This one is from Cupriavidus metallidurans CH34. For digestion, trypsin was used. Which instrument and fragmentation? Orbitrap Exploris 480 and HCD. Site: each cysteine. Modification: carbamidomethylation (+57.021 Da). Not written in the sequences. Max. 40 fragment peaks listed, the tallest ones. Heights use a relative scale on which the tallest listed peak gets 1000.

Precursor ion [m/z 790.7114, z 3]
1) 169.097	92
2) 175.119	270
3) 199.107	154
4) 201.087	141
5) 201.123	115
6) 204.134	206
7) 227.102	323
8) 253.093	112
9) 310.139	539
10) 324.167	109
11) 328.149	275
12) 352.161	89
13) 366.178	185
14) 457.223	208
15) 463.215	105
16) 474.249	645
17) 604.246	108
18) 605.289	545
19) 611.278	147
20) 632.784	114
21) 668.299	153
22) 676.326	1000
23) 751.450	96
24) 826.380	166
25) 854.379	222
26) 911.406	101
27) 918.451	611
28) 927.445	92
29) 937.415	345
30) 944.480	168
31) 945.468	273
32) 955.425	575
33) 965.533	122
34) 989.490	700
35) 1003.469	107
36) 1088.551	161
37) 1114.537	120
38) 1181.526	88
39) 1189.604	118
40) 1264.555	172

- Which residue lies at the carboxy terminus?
  Residue: arginine (R).

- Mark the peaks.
  m/z 175.119: y1
m/z 474.249: y4
m/z 605.289: y5
m/z 676.326: y6
m/z 918.451: y8
m/z 989.490: y9
m/z 1088.551: y10
m/z 1189.604: y11
m/z 324.167: b3
m/z 611.278: b6
m/z 668.299: b7
m/z 854.379: b8
m/z 955.425: b9
m/z 1181.526: b11
m/z 457.223: y4-NH3
m/z 169.097: b2-H2O
m/z 937.415: b9-H2O
m/z 1264.555: b12-H2O
m/z 632.784: b12-H2O++
m/z 826.380: a8
m/z 199.107: int TP
m/z 201.087: int AE
m/z 201.123: int TV
m/z 227.102: int PE
m/z 310.139: int TPE-H2O
m/z 328.149: int TPE

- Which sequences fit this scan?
  SVHTGEGWTPETVAEIAMPAMR
Reliability: 0.99
Runners-up: none close

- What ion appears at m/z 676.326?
  That's y6 at m/z 676.326, in other words the last 6 residues (AMPAMR), charge 1+.